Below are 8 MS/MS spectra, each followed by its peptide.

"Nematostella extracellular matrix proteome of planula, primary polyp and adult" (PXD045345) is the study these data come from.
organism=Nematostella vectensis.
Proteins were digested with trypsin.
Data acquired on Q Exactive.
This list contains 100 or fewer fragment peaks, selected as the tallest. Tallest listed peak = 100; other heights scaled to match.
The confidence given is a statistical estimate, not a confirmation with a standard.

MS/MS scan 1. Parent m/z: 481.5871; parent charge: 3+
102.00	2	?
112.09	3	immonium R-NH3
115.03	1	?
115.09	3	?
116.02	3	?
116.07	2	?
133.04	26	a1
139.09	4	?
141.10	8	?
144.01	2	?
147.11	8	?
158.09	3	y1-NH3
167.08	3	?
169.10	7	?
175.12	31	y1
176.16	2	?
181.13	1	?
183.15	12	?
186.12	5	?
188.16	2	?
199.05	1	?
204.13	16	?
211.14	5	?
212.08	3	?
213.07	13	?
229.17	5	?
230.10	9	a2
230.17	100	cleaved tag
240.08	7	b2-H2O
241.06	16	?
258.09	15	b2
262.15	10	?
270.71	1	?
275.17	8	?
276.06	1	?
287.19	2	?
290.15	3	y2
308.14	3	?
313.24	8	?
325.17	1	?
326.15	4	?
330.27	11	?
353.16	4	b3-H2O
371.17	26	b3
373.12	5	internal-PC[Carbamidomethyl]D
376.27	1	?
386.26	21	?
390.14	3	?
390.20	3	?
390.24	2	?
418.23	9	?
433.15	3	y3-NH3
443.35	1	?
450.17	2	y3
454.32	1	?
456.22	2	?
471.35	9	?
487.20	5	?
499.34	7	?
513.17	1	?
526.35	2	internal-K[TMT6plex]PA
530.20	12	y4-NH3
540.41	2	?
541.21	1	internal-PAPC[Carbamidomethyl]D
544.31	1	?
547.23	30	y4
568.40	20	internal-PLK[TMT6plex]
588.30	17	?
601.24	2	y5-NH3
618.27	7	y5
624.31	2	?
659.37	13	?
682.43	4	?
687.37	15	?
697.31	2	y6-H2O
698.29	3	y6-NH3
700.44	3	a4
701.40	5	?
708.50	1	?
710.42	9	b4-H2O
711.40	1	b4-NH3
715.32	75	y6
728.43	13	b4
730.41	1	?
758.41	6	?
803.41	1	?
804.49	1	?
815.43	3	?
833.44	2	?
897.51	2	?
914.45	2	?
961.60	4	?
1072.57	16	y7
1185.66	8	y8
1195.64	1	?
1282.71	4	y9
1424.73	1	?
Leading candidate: C[Carbamidomethyl]PLK[TMT6plex]PAPC[Carbamidomethyl]DR, high, 99%
Mods: carbamidomethylation on C1, a TMT 6/10/11-plex tag on K4 and carbamidomethylation on C8
Neutral mass: 1441.739 Da

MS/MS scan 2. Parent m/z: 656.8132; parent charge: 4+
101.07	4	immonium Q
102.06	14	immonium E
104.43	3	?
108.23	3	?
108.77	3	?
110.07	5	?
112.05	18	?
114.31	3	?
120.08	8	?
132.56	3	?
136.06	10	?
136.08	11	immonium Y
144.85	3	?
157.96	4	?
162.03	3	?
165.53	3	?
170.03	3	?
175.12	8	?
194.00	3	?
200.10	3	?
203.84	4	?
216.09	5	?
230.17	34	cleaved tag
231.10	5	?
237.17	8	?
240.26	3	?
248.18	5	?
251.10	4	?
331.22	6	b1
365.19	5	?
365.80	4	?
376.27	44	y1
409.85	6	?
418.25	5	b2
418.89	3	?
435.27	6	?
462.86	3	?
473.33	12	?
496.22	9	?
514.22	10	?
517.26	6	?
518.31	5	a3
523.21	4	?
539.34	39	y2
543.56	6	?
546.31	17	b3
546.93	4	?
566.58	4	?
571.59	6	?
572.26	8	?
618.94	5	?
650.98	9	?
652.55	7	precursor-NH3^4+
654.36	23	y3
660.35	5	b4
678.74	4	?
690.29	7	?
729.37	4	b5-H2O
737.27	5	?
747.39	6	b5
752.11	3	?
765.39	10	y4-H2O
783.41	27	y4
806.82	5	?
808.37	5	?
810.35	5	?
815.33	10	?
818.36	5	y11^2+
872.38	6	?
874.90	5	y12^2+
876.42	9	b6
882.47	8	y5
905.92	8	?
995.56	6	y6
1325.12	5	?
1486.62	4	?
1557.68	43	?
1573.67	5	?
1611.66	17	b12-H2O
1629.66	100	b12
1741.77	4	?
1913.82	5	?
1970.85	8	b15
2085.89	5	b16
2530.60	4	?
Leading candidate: [TMT6plex]-TSQNSELNNMQDLVEDYK[TMT6plex] plus a calcium ion in place of two protons (+37.947 Da), site not determined, fairly high, 90%
Neutral mass: 2623.224 Da

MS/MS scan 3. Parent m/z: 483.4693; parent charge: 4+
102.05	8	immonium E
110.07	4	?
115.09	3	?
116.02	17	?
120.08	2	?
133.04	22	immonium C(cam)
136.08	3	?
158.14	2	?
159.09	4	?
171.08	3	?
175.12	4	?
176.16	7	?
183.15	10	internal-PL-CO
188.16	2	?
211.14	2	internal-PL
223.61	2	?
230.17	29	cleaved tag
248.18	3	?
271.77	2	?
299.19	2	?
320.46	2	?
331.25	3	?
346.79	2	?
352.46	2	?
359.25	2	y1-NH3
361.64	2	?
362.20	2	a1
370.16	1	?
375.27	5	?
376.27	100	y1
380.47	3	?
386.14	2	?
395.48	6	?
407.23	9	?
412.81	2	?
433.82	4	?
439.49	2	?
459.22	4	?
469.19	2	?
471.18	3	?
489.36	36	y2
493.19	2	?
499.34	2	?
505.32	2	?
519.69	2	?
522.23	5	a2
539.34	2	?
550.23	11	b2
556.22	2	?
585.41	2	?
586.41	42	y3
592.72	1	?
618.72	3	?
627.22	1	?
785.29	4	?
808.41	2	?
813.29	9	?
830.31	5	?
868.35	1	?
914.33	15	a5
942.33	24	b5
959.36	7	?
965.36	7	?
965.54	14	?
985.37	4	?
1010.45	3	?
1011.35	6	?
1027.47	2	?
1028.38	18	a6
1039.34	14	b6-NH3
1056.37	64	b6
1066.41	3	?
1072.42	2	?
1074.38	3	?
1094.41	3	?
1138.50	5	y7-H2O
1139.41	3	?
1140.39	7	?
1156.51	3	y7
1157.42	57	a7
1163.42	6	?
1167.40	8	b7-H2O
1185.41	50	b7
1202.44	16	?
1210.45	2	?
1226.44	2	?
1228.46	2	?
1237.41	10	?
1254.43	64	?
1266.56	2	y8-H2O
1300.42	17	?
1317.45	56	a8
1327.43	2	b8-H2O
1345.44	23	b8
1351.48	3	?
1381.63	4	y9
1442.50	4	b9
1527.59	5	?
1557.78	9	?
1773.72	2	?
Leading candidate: [TMT6plex]-C[Carbamidomethyl]C[Carbamidomethyl]PQENEC[Carbamidomethyl]PLK[TMT6plex], carrying a calcium ion in place of two protons (+37.947 Da) at an undetermined site, fairly high, 90%
Neutral mass: 1929.848 Da

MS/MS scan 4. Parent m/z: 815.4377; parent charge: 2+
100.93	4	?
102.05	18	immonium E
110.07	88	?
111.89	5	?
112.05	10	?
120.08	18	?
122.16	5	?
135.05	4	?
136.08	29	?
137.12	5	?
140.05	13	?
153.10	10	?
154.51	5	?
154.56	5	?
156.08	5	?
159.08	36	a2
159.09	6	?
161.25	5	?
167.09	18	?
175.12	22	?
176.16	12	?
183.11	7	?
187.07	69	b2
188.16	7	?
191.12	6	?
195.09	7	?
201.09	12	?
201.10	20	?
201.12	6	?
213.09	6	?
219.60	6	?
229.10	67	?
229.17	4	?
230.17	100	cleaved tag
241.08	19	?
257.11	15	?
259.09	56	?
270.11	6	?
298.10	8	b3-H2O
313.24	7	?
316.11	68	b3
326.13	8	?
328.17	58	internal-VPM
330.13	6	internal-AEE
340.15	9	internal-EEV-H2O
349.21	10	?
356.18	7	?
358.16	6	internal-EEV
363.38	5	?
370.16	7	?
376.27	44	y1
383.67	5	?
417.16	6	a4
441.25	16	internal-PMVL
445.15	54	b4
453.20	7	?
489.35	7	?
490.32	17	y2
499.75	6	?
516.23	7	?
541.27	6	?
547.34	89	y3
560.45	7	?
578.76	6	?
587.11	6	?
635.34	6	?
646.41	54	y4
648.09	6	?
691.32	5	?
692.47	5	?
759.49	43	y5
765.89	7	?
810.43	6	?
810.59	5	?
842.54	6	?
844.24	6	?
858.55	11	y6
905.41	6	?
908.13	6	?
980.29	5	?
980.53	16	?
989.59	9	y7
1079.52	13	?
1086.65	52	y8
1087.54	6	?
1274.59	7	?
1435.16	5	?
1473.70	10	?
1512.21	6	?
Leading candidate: DAEEVPMVLVGNK[TMT6plex], high, 99%
Mods: a TMT 6/10/11-plex tag on K13
Neutral mass: 1628.861 Da

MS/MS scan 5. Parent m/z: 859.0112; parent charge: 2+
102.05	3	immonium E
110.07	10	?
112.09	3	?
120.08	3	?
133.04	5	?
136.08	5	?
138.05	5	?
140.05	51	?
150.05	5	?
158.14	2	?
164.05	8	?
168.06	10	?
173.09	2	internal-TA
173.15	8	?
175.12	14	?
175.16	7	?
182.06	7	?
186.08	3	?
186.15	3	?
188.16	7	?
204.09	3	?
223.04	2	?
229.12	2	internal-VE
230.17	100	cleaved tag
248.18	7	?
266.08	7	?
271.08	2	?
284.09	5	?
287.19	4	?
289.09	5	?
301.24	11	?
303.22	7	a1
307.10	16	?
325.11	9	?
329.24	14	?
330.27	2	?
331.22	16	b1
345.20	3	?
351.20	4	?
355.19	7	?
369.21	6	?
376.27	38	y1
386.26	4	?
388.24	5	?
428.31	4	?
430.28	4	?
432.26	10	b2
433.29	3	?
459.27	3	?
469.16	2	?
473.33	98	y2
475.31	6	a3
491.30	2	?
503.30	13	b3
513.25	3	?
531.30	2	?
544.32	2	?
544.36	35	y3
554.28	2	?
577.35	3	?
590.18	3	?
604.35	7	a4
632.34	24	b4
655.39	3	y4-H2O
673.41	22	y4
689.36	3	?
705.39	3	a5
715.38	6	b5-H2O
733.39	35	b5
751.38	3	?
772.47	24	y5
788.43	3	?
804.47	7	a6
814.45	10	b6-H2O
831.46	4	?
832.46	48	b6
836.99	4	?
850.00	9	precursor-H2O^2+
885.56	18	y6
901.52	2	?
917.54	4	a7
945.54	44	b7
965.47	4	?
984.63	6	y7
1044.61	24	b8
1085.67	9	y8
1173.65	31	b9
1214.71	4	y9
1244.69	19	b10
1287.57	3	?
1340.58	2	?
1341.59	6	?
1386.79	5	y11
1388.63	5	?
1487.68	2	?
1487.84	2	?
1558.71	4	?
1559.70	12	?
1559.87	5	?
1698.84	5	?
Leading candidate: [TMT6plex]-TTAETVIVEAPK[TMT6plex], high, 99%
Mods: a TMT 6/10/11-plex tag on the N-terminus and a TMT 6/10/11-plex tag on K12
Neutral mass: 1716.008 Da

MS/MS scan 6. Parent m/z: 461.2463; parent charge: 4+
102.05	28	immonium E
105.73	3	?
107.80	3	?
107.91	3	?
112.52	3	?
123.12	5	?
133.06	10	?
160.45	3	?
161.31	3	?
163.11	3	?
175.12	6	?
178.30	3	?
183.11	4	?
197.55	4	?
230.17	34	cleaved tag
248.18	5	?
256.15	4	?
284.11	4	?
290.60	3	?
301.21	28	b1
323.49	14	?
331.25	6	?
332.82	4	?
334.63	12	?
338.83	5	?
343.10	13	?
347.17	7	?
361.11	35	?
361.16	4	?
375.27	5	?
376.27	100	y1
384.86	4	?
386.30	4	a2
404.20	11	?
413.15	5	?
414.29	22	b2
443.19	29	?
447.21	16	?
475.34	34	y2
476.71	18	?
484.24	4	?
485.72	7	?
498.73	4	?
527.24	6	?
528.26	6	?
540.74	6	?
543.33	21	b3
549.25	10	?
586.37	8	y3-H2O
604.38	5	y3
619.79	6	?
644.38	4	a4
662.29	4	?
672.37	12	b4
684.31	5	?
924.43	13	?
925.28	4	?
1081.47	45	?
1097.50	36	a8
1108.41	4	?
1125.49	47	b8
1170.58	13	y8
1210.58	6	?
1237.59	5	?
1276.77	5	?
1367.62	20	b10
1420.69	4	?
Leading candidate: [TMT6plex]-ALEEANTELEVK[TMT6plex] and a potassium ion in place of a proton (+37.956 Da), position not fixed by the fragments, fairly high, 90%
Neutral mass: 1840.956 Da

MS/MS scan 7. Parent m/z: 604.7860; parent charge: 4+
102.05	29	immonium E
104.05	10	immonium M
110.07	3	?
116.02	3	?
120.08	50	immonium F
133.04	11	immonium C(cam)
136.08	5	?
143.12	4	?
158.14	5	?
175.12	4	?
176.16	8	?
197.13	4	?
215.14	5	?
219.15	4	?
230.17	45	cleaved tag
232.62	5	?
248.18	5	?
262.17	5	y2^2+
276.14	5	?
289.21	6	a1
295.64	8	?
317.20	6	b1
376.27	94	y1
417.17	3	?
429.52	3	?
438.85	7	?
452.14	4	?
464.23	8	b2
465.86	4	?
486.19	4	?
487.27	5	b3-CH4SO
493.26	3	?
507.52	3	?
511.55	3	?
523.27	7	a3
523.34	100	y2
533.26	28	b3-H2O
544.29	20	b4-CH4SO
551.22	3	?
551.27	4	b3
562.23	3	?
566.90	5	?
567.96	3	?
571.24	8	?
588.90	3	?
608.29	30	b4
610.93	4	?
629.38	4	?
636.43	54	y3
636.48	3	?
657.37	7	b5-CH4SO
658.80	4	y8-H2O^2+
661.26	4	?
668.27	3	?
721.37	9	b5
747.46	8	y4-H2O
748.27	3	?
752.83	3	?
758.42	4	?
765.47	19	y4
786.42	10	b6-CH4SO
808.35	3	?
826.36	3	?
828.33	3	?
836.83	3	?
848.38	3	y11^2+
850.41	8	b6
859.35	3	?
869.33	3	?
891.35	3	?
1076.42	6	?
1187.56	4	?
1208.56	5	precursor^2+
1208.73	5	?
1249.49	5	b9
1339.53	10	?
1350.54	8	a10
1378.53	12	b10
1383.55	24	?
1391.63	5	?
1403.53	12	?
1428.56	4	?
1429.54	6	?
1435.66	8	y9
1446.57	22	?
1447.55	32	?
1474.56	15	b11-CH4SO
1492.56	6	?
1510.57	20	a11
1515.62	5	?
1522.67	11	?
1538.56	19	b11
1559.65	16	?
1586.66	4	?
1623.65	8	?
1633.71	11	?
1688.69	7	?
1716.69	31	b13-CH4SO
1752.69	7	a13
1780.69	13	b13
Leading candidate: [TMT6plex]-SM[Oxidation]SGIEMTEEC[Carbamidomethyl]IELFK[TMT6plex] plus a potassium ion in place of a proton (+37.956 Da), site not determined, fairly high, 90%
Neutral mass: 2415.115 Da

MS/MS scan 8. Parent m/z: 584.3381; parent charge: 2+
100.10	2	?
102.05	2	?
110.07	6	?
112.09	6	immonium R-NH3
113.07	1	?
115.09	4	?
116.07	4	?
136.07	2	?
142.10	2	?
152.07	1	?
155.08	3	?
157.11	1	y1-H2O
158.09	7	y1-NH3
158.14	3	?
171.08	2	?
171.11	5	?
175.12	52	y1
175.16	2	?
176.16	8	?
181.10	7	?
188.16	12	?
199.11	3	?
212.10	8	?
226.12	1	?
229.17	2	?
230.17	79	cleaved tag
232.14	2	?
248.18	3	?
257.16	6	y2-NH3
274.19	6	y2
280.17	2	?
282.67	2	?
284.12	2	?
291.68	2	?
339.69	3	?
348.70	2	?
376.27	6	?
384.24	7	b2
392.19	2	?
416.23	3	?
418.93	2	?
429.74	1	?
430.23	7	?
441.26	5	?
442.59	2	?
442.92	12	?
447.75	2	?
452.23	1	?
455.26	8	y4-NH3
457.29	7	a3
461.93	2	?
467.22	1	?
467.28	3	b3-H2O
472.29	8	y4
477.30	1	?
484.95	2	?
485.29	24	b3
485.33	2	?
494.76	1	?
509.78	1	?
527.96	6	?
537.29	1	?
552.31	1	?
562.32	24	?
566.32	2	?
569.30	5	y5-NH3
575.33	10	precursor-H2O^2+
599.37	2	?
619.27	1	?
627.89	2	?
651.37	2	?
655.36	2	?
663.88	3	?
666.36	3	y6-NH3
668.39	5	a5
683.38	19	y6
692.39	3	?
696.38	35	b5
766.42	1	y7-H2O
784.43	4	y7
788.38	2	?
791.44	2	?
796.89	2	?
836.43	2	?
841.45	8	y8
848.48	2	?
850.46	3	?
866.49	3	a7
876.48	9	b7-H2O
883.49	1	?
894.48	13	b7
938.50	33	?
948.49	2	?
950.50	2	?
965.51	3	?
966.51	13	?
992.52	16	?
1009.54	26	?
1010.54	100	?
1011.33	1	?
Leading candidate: [TMT6plex]-PGTPNPTVR, high, 99%
Mods: a TMT 6/10/11-plex tag on the N-terminus
Neutral mass: 1166.662 Da